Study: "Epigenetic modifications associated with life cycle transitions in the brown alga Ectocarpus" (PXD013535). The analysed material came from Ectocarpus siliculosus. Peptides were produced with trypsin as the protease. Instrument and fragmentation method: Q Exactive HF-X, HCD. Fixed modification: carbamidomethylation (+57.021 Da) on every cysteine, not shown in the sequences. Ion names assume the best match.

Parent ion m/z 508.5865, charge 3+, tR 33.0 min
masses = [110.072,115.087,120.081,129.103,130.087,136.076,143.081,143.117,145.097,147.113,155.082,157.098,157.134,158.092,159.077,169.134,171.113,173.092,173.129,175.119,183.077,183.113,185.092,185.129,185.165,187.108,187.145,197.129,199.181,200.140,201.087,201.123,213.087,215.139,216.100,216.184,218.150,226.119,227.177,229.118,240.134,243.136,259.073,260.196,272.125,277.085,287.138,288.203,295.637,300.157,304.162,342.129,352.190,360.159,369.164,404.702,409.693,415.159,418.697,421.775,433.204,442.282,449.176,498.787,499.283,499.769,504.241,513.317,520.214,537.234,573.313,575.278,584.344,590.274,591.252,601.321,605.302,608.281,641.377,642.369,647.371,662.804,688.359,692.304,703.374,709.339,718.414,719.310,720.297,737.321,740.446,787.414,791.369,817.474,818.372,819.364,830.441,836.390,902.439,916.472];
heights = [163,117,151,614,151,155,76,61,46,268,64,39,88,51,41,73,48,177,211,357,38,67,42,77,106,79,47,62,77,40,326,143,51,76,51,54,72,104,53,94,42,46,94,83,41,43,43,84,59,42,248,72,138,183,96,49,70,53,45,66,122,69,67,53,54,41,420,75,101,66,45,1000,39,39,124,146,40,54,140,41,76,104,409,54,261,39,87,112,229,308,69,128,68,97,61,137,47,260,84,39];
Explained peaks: 110.072: immonium H; 115.087: internal AA-CO; 143.081: internal AA; 157.134: internal IA-CO; 158.092: y1-NH3; 173.092: internal AE-CO; 175.119: y1; 183.077: b2-NH3; 185.129: internal IA; 201.087: internal AE; 201.123: internal EV-CO; 229.118: internal EV; 272.125: internal AAE; 287.138: y2-NH3; 295.637: b6-H2O++; 300.157: internal AEV; 304.162: y2; 360.159: b7-H2O++; 369.164: b7++; 409.693: b8-H2O++; 418.697: b8++; 433.204: y3; 449.176: b4-NH3; 504.241: y4; 520.214: b5-NH3; 575.278: y5; 591.252: b6-NH3; 608.281: b6; 688.359: y6; 719.310: b7-H2O; 720.297: b7-NH3; 737.321: b7; 818.372: b8-H2O; 819.364: b8-NH3; 836.390: b8; 916.472: y8
First choice: QAEHAAEVIAAEER, almost certain, 99%
PTMs: none; Calculated monoisotopic mass: 1522.7376 Da; Error: +0.1 ppm; Matched intensity: 51%; Backbone bonds with an ion: 8 of 13; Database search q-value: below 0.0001; From protein: Eukaryotic translation initiation factor 3 subunit A (EIF3a, D7FZL6); Precursor neutral mass: 1522.738 Da